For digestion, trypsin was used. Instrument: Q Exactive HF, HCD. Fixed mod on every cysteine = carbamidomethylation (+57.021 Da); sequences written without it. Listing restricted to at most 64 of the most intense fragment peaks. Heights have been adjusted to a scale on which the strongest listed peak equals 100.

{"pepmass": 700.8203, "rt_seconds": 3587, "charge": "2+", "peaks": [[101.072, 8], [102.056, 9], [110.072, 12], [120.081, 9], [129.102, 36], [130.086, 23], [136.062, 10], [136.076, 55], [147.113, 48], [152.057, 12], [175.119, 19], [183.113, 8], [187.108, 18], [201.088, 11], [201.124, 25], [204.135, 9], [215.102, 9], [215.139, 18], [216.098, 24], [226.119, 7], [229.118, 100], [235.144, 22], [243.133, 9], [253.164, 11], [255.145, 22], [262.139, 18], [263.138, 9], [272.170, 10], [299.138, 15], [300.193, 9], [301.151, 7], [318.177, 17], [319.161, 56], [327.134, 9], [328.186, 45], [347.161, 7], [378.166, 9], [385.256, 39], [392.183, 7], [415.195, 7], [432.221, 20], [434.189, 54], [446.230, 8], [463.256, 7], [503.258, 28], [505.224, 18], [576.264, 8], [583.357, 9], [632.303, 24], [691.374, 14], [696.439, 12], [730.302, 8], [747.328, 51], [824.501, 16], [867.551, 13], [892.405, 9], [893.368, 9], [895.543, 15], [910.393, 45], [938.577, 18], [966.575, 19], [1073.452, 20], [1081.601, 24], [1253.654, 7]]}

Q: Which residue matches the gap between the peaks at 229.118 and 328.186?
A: Here the gap is 99.068, a match for valine (V) with its residue mass of 99.068.

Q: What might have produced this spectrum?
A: IDVYYN(deam)EANNGK
Confidence: 0.98

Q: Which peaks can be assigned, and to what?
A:
y1: 147.113
y2: 204.135
y3: 318.177
y4: 432.221
y5: 503.258
y6: 632.303
y7: 747.328
y8: 910.393
y9: 1073.452
b2: 229.118
b3: 328.186
y1-H2O: 129.102
y1-NH3: 130.086
y2-NH3: 187.108
y3-NH3: 301.151
y4-NH3: 415.195
y7-NH3: 730.302
y8-NH3: 893.368
a2: 201.124
a3: 300.193
internal EA: 201.088
internal DV: 215.102
internal VY-CO: 235.144
internal VY: 263.138
internal YY-CO: 299.138
internal YY: 327.134
internal DVY: 378.166
imm E: 102.056
imm Y: 136.076